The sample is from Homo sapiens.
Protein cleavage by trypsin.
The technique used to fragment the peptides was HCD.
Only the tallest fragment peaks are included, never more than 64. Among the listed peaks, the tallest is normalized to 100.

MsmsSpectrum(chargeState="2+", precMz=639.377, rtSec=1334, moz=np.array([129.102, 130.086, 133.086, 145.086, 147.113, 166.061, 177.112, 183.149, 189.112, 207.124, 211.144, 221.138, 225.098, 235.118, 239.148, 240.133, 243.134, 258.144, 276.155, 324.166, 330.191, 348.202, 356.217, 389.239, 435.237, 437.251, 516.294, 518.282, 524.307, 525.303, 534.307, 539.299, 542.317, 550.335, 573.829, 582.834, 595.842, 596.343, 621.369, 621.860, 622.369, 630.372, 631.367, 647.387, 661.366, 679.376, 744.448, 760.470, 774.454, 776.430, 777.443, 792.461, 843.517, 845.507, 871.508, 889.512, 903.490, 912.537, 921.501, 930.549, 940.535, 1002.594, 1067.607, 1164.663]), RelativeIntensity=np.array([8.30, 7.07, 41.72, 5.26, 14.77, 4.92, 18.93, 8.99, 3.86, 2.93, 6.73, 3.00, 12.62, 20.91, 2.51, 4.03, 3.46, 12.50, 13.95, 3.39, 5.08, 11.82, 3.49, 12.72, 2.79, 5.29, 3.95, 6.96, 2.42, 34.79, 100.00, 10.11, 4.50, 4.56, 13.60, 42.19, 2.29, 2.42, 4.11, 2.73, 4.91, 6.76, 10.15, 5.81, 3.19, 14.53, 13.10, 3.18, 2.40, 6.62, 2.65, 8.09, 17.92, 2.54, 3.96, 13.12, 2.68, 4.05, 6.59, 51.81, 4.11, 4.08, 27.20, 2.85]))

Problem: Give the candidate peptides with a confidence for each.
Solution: LPHSVLLEIQ[Deamidated]K [secure]

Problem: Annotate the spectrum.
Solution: 147.113: y1 | 276.155: y2 | 389.239: y3 | 518.282: y4 | 631.367: y5 | 744.448: y6 | 843.517: y7 | 930.549: y8 | 1067.607: y9 | 1164.663: y10 | 582.834: y10++ | 211.144: b2 | 348.202: b3 | 435.237: b4 | 534.307: b5 | 647.387: b6 | 760.470: b7 | 889.512: b8 | 1002.594: b9 | 129.102: y1-H2O | 130.086: y1-NH3 | 258.144: y2-H2O | 912.537: y8-H2O | 525.303: y9-H2O++ | 573.829: y10-H2O++ | 330.191: b3-H2O | 516.294: b5-H2O | 871.508: b8-H2O | 183.149: a2 | 630.372: parent-H2O++ | 207.124: int PH-CO | 225.098: int HS | 235.118: int PH | 243.134: int LE | 324.166: int HSV | 356.217: int LLE | 437.251: int HSVL

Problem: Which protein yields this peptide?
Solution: Phosphoserine aminotransferase (PSAT1, Q9Y617), residues 17 to 27.

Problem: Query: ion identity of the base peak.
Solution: m/z 534.307 = b5; the first 5 residues (LPHSV), charge 1+.

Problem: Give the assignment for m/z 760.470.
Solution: It is b7 at m/z 760.470: the first 7 residues (LPHSVLL), charge 1+.